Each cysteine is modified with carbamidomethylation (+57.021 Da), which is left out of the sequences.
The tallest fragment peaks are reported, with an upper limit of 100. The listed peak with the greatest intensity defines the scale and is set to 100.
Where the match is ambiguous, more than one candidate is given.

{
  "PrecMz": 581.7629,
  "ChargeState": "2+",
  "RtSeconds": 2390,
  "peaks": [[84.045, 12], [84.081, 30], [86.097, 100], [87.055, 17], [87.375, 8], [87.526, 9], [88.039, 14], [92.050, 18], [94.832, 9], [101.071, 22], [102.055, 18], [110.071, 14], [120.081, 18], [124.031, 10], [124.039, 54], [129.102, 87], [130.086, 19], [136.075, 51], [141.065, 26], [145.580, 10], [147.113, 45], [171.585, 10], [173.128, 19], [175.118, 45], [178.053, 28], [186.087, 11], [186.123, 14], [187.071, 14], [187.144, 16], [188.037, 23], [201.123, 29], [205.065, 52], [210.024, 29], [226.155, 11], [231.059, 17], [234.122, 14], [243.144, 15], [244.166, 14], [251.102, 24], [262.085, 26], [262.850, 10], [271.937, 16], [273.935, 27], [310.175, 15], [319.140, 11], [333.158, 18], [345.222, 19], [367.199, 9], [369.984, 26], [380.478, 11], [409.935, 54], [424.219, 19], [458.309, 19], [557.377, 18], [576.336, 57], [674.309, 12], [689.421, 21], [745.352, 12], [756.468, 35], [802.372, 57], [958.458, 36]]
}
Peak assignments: 310.18: y2, 367.20: y3, 424.22: y4, 674.31: y6, 745.35: y7, 802.37: y8, 958.46: y10, 205.07: b2, 262.09: b3, 141.07: b2-CH4SO, 84.08: immonium K-NH3, 136.08: immonium Y
Rank 1: GM(ox)GVGASYGGKY
Confidence in the match: 99%
Other candidates: none
Calculated mass: 1161.5125 Da
Error: -1.0 ppm
Share of listed intensity explained: 23%
Cleavages seen: 8 of 11
Neutral mass: 1161.511 Da

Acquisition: Metaproteomics of free-living bacterioplankton (0.2–3 µm) during a North Sea spring phytoplankton bloom, sampled at 7 am and 9 pm on three consecutive days to resolve semi-diurnal changes, plus single morning samples six days before and four days after to capture longer-term changes. Each filter was analysed in replicate by gel fractionation LC-MS/MS. Experimental condition: organism: bacterioplankton community (unclassified bacteria); material: seawater, 0.2-3 µm filter fraction (free-living bacteria); setting: coastal North Sea, 1 m depth, spring phytoplankton bloom; time: sampling day 7; time of day: 9 pm (late); fraction: gel slice 19. Enzyme: trypsin. Acquisition: HCD on Q Exactive.